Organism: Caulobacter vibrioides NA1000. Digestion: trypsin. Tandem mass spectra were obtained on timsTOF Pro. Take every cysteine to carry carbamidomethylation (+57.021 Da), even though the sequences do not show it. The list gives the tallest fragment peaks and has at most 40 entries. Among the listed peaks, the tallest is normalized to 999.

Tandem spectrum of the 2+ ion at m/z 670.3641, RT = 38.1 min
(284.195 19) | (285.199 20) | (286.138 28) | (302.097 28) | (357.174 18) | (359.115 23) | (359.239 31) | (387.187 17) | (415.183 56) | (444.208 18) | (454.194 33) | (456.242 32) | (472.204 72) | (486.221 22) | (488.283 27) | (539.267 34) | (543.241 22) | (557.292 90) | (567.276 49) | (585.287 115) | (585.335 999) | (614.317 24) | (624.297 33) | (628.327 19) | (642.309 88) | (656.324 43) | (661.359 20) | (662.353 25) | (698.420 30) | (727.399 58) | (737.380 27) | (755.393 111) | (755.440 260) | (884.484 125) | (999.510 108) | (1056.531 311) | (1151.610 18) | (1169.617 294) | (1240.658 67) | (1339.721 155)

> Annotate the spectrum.
b(3) (284.195) | internal LGD (286.138) | internal GDE (302.097) | internal ALGD (357.174) | y(3) (359.239) | internal LGDE (415.183) | b(5) (456.242) | y(4) (488.283) | a(6) (557.292) | b(6)-H2O (567.276) | b(6) (585.287) | y(5) (585.335) | a(7) (614.317) | b(7)-H2O (624.297) | b(7) (642.309) | p-H2O^2+ (661.359) | y(6) (698.420) | a(8) (727.399) | b(8)-H2O (737.380) | b(8) (755.393) | y(7) (755.440) | y(8) (884.484) | y(9) (999.510) | y(10) (1056.531) | y(11)-H2O (1151.610) | y(11) (1169.617) | y(12) (1240.658) | p (1339.721)

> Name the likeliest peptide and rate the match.
VALGDEGIPELAR, probability 0.99

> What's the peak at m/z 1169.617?
The ion at m/z 1169.617 is y(11), corresponding to the last 11 residues (LGDEGIPELAR), charge 1+.